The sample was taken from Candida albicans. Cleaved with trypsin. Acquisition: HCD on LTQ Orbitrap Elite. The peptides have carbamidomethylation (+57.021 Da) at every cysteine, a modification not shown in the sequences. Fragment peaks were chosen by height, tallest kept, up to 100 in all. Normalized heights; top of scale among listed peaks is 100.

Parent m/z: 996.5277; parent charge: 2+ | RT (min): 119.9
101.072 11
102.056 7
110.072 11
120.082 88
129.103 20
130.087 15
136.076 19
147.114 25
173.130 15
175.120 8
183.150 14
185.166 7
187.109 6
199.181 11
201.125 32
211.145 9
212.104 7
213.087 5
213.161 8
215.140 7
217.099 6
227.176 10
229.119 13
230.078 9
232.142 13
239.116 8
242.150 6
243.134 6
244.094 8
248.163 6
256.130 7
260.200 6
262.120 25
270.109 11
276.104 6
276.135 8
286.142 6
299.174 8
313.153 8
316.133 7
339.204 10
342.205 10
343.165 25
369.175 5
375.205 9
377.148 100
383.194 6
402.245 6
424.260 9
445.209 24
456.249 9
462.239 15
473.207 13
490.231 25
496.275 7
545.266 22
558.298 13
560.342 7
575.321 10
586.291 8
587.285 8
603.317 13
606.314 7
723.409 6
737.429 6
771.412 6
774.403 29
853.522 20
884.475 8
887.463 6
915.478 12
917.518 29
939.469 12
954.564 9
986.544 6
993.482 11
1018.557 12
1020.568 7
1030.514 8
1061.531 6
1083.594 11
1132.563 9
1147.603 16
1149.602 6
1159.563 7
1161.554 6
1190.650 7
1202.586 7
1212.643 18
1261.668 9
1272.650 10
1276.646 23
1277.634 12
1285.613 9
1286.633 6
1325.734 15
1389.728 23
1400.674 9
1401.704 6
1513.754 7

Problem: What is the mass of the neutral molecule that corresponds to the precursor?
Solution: Evaluating 2 × (m/z − 1.00728) gives 1991.041 Da.

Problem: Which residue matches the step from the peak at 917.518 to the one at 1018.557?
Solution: Gap 101.039: threonine (T), residue mass 101.048.

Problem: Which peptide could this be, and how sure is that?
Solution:
1. FNDLLLEETPIM[Oxidation]QTAIK (confidence 99%)

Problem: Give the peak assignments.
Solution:
147.114  y1
260.200  y2
560.342  y5
917.518  y8
1018.557  y9
1147.603  y10
1276.646  y11
1389.728  y12
262.120  b2
377.148  b3
490.231  b4
603.317  b5
129.103  y1-H2O
130.087  y1-NH3
853.522  y8-CH4SO
954.564  y9-CH4SO
1325.734  y12-CH4SO
473.207  b4-NH3
586.291  b5-NH3
462.239  a4
575.321  a5
342.205  internal-DLL
343.165  internal-NDL
456.249  internal-NDLL
587.285  internal-PIM[Oxidation]QT
101.072  imm Q
102.056  imm E
120.082  imm F

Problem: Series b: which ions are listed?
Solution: b2, b3, b4 and b5.

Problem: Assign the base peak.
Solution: The identity of the m/z 377.148 peak is b3: the first 3 residues (FND), charge 1+.

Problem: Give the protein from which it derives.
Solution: Cytochrome b-c1 complex subunit 7, mitochondrial (QCR7, Q5ABS1), residues 45 to 61.

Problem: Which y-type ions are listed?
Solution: y1, y2, y5, y8, y9, y10, y11 and y12.